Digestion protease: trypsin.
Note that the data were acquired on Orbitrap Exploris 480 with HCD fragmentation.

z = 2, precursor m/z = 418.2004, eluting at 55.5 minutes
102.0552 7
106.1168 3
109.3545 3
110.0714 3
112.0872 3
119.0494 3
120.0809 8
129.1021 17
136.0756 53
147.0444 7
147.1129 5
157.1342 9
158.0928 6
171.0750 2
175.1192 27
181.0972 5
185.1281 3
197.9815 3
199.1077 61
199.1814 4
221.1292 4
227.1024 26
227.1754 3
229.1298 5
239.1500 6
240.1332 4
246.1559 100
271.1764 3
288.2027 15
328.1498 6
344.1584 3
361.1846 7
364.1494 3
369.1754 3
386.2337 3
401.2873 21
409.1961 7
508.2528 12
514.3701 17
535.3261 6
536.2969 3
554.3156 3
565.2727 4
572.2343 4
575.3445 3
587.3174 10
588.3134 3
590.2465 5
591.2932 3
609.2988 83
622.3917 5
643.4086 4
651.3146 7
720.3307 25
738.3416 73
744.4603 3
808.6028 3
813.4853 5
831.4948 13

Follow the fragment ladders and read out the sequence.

Precursor record: m/z 418.2004 | charge 2+ | neutral mass 834.386 Da.

In the y series, reading runs from the C-terminus and begins at water plus a proton (19.018):
y1 175.1192: +156.1014 = R
y2 246.1559: +71.0367 = A
y3 361.1846: +115.0287 = D
y4 508.2528: +147.0682 = F
y5 609.2988: +101.0460 = T
y6 738.3416: +129.0428 = E
Delta (MH+ - last y): 97.05 = P

b series, N-terminal end first, starting from the mass of a proton (1.007):
b2 227.1024: +226.0951 = possibly E + P
b3 328.1498: +101.0474 = T
b5 590.2465: +262.0967 = possibly D + F, or M + M
What remains between the final b ion and the whole peptide (MH+, less water)? 227.14 = possibly A + R, or L/I + N, or Q + V

PETFDAR, calculated mass 834.387 Da, is the peptide that was matched.

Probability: 0.99
Ions assigned: [(102.0552, "immonium E"), (112.0872, "immonium R-NH3"), (120.0809, "immonium F"), (158.0928, "y1-NH3"), (175.1192, "y1"), (199.1077, "a2"), (227.1024, "b2"), (229.1298, "y2-NH3"), (246.1559, "y2"), (328.1498, "b3"), (344.1584, "y3-NH3"), (361.1846, "y3"), (364.1494, "internal TFD"), (409.1961, "p-H2O^2"), (508.2528, "y4"), (572.2343, "b5-H2O"), (590.2465, "b5"), (591.2932, "y5-H2O"), (609.2988, "y5"), (720.3307, "y6-H2O"), (738.3416, "y6")]